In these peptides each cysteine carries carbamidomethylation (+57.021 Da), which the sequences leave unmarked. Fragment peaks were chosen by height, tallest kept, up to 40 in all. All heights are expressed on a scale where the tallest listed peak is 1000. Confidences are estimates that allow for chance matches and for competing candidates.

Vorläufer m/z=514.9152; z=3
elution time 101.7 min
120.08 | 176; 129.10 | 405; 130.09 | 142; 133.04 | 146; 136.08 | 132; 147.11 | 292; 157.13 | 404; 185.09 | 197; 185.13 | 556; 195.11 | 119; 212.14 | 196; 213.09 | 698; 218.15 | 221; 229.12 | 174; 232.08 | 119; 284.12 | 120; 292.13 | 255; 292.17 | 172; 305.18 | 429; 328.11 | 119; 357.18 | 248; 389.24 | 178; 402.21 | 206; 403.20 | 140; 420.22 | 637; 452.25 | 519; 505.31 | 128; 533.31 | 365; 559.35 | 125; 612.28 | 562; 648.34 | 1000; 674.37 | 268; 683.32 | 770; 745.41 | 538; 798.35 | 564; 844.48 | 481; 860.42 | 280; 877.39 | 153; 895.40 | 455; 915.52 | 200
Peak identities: 147.11 -> y1 | 218.15 -> y2 | 305.18 -> y3 | 452.25 -> y4 | 612.28 -> y5 | 683.32 -> y6 | 798.35 -> y7 | 895.40 -> y8 | 292.17 -> b2 | 420.22 -> b3 | 533.31 -> b4 | 648.34 -> b5 | 860.42 -> b7 | 129.10 -> y1-H2O | 130.09 -> y1-NH3 | 877.39 -> y8-H2O | 402.21 -> b3-H2O | 403.20 -> b3-NH3 | 505.31 -> a4 | 185.09 -> internal DP-CO | 213.09 -> internal DP | 229.12 -> internal ID | 232.08 -> internal AC | 284.12 -> internal PDA | 292.13 -> internal YQ | 328.11 -> internal DPD | 357.18 -> internal QID | 120.08 -> immonium F | 133.04 -> immonium C(cam) | 136.08 -> immonium Y
Peptide call: KYQIDPDACFSAK 99%
Modifications: only the fixed ones; Theoretical neutral mass: 1541.7184 Da; Error: +3.5 ppm; Explained intensity: 76%; Bonds covered: 11 of 12; Protein match: Non-selective voltage-gated ion channel VDAC1 (VDAC1, P21796); Neutral mass: 1541.724 Da; Residues whose order the peaks leave open: K1-Y2

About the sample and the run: Origin (species): Homo sapiens. Recorded for this sample: strain: HEK293T; material: cells; method: Q Exactive, data-dependent MS/MS. These are HCD spectra.